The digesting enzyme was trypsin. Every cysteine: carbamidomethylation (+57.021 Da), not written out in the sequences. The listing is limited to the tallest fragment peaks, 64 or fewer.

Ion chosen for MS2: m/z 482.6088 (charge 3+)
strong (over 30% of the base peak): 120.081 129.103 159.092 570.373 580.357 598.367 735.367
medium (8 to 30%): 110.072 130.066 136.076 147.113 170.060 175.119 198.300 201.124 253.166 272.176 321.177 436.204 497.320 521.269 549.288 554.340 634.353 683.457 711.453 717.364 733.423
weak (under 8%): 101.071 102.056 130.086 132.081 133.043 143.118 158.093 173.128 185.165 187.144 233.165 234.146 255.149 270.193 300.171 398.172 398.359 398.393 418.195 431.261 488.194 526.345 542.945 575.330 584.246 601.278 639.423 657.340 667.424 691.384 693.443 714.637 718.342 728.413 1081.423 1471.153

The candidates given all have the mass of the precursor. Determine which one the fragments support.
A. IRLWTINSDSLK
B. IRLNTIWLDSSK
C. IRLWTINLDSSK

B, that is, IRLNTIWLDSSK.

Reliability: 99%
Peak identities:
129.103 → y1-H2O+
130.086 → y1-NH3+
147.113 → y1+
159.092 → immonium W
234.146 → y2+
253.166 → b2-NH3+
270.193 → b2+
272.176 → int IW-CO
300.171 → int IW
321.177 → y3+
418.195 → y4-H2O+
436.204 → y4+
497.320 → b4+
549.288 → y5+
570.373 → a5+
580.357 → b5-H2O+
598.367 → b5+
683.457 → a6+
693.443 → b6-H2O+
711.453 → b6+
717.364 → y6-H2O+
718.342 → y6-NH3+
735.367 → y6+
Further peaks fit a co-eluting peptide: CNAAAIIVITTSGR/3 at m/z 482.93, with y1+ 175.119, b5+ 488.194, y5+ 521.269, b6+ 601.278, y6+ 634.353, y7+ 733.423